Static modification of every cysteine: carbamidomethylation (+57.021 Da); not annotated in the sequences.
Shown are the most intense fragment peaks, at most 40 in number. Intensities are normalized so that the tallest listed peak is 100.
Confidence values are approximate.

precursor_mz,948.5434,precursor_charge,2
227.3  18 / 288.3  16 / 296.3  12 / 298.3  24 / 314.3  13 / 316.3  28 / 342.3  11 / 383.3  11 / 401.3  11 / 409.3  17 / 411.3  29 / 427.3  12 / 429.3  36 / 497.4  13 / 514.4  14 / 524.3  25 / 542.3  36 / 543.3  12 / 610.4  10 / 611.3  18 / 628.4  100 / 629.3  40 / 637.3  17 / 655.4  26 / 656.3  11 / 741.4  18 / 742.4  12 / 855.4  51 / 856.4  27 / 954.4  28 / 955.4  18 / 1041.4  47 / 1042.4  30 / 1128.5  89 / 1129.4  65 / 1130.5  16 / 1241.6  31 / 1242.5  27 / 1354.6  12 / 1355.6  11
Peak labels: 288.3 -> y2; 298.3 -> b3-H2O; 316.3 -> b3; 401.3 -> a4; 411.3 -> b4-H2O; 429.3 -> b4; 514.4 -> a5 or y5-NH3; 524.3 -> b5-H2O; 542.3 -> b5; 543.3 -> b5 isotope; 610.4 -> y6-H2O; 611.3 -> y6-NH3; 628.4 -> y6; 629.3 -> y6 isotope; 637.3 -> b6-H2O; 655.4 -> b6; 656.3 -> b6 isotope; 741.4 -> y7; 855.4 -> y8 or b8; 954.4 -> y9; 955.4 -> y9 isotope; 1041.4 -> y10; 1042.4 -> y10 isotope; 1128.5 -> y11; 1129.4 -> y11 isotope; 1241.6 -> y12; 1242.5 -> y12 isotope; 1354.6 -> y13; 1355.6 -> y13 isotope
Putative IDs:
- LDSILLLSSVNLPGGELR, 99%
Modifications: none
Formula: C84H146N22O27
Theoretical neutral mass: 1895.0728 Da
Explained intensity: 84%
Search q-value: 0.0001
Measured neutral mass: 1895.072 Da
Order not shown by the fragments: L1-S3, V10-N11, P13-E16, L17-R18

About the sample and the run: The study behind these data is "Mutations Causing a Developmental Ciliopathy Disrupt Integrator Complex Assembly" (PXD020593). Organisms in this study: Drosophila melanogaster and Homo sapiens. Enzymatic digestion was performed using trypsin. Acquired on Orbitrap Fusion. Fragments were measured at unit resolution, so match them within 0.5 m/z.